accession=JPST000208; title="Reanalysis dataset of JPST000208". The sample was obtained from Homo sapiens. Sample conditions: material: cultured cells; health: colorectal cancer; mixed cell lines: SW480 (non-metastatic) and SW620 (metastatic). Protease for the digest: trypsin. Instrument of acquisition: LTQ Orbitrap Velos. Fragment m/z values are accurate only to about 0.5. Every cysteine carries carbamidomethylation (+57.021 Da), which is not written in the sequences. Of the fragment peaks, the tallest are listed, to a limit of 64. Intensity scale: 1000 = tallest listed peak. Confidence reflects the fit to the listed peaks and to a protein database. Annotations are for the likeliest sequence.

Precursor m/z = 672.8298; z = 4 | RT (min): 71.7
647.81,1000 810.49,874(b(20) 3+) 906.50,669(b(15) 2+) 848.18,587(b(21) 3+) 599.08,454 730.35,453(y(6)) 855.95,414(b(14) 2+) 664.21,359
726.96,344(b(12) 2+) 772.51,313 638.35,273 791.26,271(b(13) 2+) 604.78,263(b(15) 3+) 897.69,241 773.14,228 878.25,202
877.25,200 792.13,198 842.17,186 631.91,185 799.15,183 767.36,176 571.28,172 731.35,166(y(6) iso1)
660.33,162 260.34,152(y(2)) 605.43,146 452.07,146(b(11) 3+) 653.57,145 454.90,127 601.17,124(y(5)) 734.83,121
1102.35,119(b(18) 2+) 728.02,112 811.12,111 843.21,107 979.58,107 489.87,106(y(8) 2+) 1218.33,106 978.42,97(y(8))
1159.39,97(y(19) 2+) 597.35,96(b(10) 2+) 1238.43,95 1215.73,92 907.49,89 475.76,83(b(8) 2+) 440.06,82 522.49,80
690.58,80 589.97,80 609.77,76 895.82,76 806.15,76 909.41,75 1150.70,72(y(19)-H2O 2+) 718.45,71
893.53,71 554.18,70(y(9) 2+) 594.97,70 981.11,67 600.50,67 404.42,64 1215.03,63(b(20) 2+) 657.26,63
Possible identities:
1. KQNYSSKNENCVEETFEDLLLK, 99%
PTMs: only the fixed ones | Chemical formula: C115H182N30O42S | Precursor error: +5.7 ppm | Matched intensity: 43% | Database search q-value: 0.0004 | Species: Homo sapiens | Observed mass: 2687.290 Da | Order not shown by the fragments: K1-N3, Y4-N8, E9-N10